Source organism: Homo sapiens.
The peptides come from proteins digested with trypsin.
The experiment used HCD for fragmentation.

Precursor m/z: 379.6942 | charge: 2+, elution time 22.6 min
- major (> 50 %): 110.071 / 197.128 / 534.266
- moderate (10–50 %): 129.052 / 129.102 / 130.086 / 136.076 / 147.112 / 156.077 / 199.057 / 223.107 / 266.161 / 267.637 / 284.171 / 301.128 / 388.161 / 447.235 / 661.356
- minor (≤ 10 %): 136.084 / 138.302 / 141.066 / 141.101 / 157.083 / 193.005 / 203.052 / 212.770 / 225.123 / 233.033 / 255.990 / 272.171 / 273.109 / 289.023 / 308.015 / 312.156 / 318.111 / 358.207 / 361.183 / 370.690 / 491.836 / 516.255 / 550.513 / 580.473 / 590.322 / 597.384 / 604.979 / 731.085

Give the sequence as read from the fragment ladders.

Precursor (2+) at m/z 379.6942: neutral mass 757.374 Da.

The y ladder begins at 19.018 (water plus a proton) and is read from the C-terminus:
y1 147.112: +128.094 = K
y2 284.171: +137.059 = H
y3 447.235: +163.064 = Y
y4 534.266: +87.031 = S
Intact peptide (MH+) less the final y ion: 224.12 = residues not identified by this step

b series, N-terminal end first, starting from the mass of a proton (1.007):
b 225.123: +224.116 = residues not identified by this step
b 312.156: +87.033 = S
The gap from the last b ion to the whole peptide (MH+, less water) is 428.21, which corresponds to residues not identified by this step

Reading, N- to C-terminus: (224.116 Da)SYHK (unresolved stretches are given as masses).

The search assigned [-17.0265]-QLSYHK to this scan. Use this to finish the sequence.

[-17.0265]-QL weighs 224.116, for the gap of 224.116.
Total: 757.376 Da calculated, 757.374 Da from the precursor.

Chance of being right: 0.95
Annotated peaks: a(2) (197.128) | y(4) (534.266) | imm H (110.071) | y(2) (284.171) | y(4)²⁺ (267.637) | imm Y (136.076) | y(2)-H2O (266.161) | y(1)-H2O (129.102) | y(1) (147.112) | internal SYH (388.161) | y(3) (447.235) | internal YH (301.128) | y(1)-NH3 (130.086) | y(4)-H2O (516.255) | b(2) (225.123) | b(3) (312.156) | parent-H2O²⁺ (370.690)